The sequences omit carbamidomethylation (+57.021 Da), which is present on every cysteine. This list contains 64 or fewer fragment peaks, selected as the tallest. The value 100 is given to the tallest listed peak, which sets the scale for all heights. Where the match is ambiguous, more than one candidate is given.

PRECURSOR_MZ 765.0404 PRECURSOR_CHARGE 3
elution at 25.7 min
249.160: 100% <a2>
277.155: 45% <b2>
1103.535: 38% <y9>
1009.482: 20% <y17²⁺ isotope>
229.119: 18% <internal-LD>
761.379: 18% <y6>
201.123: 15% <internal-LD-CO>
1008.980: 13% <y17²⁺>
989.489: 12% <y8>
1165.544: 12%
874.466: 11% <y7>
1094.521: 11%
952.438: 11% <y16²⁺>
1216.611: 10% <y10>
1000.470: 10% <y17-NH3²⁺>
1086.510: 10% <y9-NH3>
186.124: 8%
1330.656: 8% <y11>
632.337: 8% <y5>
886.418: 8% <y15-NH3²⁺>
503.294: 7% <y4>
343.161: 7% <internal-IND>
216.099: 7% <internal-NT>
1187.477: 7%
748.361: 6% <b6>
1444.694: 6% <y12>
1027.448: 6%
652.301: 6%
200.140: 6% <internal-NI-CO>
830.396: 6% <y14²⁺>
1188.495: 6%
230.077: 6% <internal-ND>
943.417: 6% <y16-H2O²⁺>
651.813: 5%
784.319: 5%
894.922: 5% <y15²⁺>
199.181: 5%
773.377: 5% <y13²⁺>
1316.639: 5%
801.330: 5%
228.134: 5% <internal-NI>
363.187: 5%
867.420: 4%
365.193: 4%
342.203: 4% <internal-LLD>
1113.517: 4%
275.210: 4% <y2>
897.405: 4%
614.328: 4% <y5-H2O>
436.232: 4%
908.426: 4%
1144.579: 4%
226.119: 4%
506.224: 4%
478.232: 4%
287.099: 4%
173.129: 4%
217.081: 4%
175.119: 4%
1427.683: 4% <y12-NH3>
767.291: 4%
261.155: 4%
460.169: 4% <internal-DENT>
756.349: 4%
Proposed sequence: YLLDENTNNINDIEENNKK
Probability correct: 99%
Molecular formula: C96H153N27O38
Calculated mass: 2292.0870 Da
Precursor error: +5.4 ppm
Bond coverage: 15 of 18
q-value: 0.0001

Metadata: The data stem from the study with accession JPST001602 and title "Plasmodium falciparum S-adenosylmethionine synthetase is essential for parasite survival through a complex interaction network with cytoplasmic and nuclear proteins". Proteins were proteolysed with trypsin. The method of fragmentation was HCD.